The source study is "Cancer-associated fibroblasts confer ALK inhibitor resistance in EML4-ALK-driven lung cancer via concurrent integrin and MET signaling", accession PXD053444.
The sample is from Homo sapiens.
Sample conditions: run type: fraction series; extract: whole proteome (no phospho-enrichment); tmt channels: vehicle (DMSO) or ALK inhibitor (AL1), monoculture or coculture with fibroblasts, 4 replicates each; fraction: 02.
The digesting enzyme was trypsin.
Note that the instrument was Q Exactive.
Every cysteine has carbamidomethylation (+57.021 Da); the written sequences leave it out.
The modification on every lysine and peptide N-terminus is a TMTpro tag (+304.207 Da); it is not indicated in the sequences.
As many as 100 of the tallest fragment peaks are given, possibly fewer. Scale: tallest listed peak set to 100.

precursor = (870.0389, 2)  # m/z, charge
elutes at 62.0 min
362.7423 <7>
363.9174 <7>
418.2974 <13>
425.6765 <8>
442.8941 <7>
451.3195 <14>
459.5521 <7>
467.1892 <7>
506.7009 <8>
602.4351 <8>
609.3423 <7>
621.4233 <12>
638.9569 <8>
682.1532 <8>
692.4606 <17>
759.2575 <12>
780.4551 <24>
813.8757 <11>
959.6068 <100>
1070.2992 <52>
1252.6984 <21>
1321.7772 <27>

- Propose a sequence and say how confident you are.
  ISFQPAVAGIK
Confidence in the match: firm, 99%
Not ruled out: none in contention

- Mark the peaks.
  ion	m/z
y10	1321.78
b4	780.46
y4	692.46
y1	451.32
b1	418.30
y3	621.42

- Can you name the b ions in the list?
  b1 and b4.

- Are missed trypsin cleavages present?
  Zero missed sites.

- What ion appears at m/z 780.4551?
  The identity of the m/z 780.4551 peak is b4: the first 4 residues (ISFQ), charge 1+.

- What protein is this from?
  Integral membrane protein 2C (ITM2C, Q9NQX7), residues 4 to 14.